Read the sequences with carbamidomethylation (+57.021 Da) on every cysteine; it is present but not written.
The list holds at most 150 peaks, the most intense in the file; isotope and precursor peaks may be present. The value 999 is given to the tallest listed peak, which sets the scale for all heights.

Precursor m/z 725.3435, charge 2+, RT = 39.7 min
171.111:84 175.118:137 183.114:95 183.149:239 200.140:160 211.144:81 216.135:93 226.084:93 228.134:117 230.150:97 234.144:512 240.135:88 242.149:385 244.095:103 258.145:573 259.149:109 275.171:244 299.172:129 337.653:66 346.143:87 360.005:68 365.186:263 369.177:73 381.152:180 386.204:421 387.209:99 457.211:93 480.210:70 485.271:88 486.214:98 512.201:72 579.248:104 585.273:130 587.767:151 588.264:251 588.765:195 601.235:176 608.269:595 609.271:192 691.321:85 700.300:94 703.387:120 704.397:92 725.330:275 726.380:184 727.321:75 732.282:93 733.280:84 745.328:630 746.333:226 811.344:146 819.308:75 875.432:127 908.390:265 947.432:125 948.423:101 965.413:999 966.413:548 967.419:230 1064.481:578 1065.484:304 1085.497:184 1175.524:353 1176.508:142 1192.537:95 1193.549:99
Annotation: y2 +SK = 234.14, y3 +M = 365.19, y4 +D = 480.21, y6 +GA = 608.27, y7 +H = 745.33, y8 +Y = 908.39, y9 +G = 965.41, y10 +V = 1064.48, y11 +Q = 1192.54, b3 +SGI = 258.15, b4 +Q = 386.20, b5 +V = 485.27, b11 = 1085.50, y2-H2O = 216.14, y7-H2O = 727.32, y11-H2O++ = 587.77, y11-NH3++ = 588.26, b3-H2O = 240.14, b4-NH3 = 369.18, a3 = 230.15, int(GI) = 171.11, int(QV-CO) = 200.14, int(QV) = 228.13, int(IQ) = 242.15, int(GIQ) = 299.17, int(HGAD) = 381.15, b3 M+1 = 259.15, b4 M+1 = 387.21, y11-NH3++ M+1 = 588.77, y6 M+1 = 609.27, y7 M+1 = 746.33, y9 M+1 = 966.41, y9 M+2 = 967.42, y10 M+1 = 1065.48, y11 M+1 = 1193.55
Match: SGIQVGYHGADMSK, probability 99%
Modifications: none
Chemical formula: C61H96N18O21S
Monoisotopic mass: 1448.6718 Da
Cleavages seen: 9 of 13
Source protein: D-beta-hydroxybutyrate dehydrogenase (bdhA, Q1LP84)
Protein positions: 51-64
Taxon: Cupriavidus metallidurans
Measured neutral mass: 1448.672 Da
Order taken from the database: S1-I3, G9-A10, S13-K14

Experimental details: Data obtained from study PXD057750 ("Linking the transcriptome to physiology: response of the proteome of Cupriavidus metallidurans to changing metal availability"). Biological source: Cupriavidus metallidurans CH34. Recorded for this sample: medium: Tris-buffered mineral salt medium with sodium gluconate. enzyme=trypsin. Peptides were fragmented with HCD and the spectra were recorded on Orbitrap Exploris 480.